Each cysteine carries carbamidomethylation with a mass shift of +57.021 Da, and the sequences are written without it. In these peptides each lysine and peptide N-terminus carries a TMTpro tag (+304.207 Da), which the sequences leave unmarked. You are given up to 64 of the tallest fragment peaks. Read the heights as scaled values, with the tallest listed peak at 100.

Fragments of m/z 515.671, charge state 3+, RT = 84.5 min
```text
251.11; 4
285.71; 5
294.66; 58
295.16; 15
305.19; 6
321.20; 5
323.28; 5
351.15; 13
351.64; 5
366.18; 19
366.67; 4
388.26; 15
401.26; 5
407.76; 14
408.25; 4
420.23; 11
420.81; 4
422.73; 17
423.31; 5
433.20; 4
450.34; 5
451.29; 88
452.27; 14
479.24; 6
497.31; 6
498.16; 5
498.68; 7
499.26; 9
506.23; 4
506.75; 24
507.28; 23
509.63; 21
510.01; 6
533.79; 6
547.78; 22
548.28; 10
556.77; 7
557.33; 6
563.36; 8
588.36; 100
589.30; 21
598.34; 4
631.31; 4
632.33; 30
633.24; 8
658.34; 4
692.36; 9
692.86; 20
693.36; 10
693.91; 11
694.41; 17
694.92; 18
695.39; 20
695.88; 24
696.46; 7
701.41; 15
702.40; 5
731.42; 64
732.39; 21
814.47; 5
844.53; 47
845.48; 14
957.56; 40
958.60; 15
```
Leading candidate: DVLVLLHK [secure]
Monoisotopic mass: 1543.9947 Da; Share of listed intensity explained: 66%; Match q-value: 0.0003; Taxon: Homo sapiens; Measured neutral mass: 1543.991 Da; Order not fixed by the main ion series: V2-L3
Explained peaks:
y2^2: 294.66
y3^2: 351.15
b4^2: 366.18
y4^2: 407.76
b1: 420.23
b5^2: 422.73
y1: 451.29
y1 13C: 452.27
b6^2: 479.24
precursor-H2O^3: 509.63
b7^2: 547.78
y7^2: 563.36
y2: 588.36
y2 13C: 589.30
b3: 632.33
b3 13C: 633.24
y3: 701.41
y3 13C: 702.40
b4: 731.42
b4 13C: 732.39
y4: 814.47
b5: 844.53
b5 13C: 845.48
b6: 957.56
b6 13C: 958.60

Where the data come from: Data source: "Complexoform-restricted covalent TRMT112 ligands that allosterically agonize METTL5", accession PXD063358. Organism: Homo sapiens. Peptides were produced with trypsin as the protease. Fragmentation was carried out by CID. Fragment tolerance: 0.5 m/z.